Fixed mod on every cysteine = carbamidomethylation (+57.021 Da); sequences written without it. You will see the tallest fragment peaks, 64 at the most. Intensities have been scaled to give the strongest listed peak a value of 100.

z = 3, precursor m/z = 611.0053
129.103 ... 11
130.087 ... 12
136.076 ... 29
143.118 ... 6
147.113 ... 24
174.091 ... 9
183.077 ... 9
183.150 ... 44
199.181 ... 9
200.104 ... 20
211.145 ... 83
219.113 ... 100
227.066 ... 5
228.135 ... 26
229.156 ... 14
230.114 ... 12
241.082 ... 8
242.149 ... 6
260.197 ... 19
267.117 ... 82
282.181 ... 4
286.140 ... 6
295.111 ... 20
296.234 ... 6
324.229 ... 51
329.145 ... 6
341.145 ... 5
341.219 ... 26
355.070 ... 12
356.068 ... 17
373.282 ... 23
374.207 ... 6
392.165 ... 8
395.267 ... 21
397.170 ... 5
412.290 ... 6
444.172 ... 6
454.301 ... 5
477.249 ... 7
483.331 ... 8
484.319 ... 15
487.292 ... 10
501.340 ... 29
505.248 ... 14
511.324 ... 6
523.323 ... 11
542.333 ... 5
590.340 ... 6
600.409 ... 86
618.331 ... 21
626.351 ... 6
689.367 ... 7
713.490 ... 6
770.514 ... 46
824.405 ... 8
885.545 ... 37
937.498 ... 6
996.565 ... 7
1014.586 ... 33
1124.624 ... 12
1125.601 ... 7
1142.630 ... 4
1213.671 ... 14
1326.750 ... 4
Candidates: {"YMPLIAQEDGIVQLIK": "99%"}
PTMs: none | Calculated mass: 1829.9961 Da | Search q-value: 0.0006 | Source protein: Biotin carboxylase (SMACR_09567, A0A8S8ZG96) | Residues: 729-744 | Measured neutral mass: 1829.994 Da
Labelled peaks:
129.103 ... 11 "y1-18"
130.087 ... 12 "y1-17"
136.076 ... 29 "immonium Y"
143.118 ... 6 "?"
147.113 ... 24 "y1"
174.091 ... 9 "?"
183.077 ... 9 "?"
183.150 ... 44 "internal PL-28"
199.181 ... 9 "?"
200.104 ... 20 "internal AQ"
211.145 ... 83 "internal PL"
219.113 ... 100 "?"
227.066 ... 5 "?"
228.135 ... 26 "internal VQ"
229.156 ... 14 "?"
230.114 ... 12 "?"
241.082 ... 8 "?"
242.149 ... 6 "internal QL"
260.197 ... 19 "y2"
267.117 ... 82 "a2"
282.181 ... 4 "?"
286.140 ... 6 "internal DGI"
295.111 ... 20 "b2"
296.234 ... 6 "?"
324.229 ... 51 "internal PLI"
329.145 ... 6 "internal AQE"
341.145 ... 5 "?"
341.219 ... 26 "internal IVQ"
355.070 ... 12 "?"
356.068 ... 17 "?"
373.282 ... 23 "y3"
374.207 ... 6 "?"
392.165 ... 8 "b3"
395.267 ... 21 "internal PLIA"
397.170 ... 5 "?"
412.290 ... 6 "?"
444.172 ... 6 "internal AQED"
454.301 ... 5 "internal IVQL"
477.249 ... 7 "?"
483.331 ... 8 "y4-18"
484.319 ... 15 "y4-17"
487.292 ... 10 "?"
501.340 ... 29 "y4"
505.248 ... 14 "b4"
511.324 ... 6 "?"
523.323 ... 11 "internal PLIAQ"
542.333 ... 5 "?"
590.340 ... 6 "a5"
600.409 ... 86 "y5"
618.331 ... 21 "b5"
626.351 ... 6 "?"
689.367 ... 7 "b6"
713.490 ... 6 "y6"
770.514 ... 46 "y7"
824.405 ... 8 "?"
885.545 ... 37 "y8"
937.498 ... 6 "?"
996.565 ... 7 "y9-18"
1014.586 ... 33 "y9"
1124.624 ... 12 "y10-18"
1125.601 ... 7 "?"
1142.630 ... 4 "y10"
1213.671 ... 14 "y11"
1326.750 ... 4 "y12"

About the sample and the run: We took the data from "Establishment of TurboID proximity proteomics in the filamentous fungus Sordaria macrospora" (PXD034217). Material from Sordaria macrospora was analysed. The sample: material: mycelium; medium: Sordaria Westergaard's medium with 50 nM biotin and 40 mg/L arginine; time: 4 days growth; treatment: biotin boost 10 µM, 30 min; extract: biotin affinity purification (Strep-Tactin). The peptides result from digestion with trypsin. Mass spectrometer: Q Exactive HF. The peak lists were processed by MaxQuant, which moves fragments of known charge to their 1+ m/z.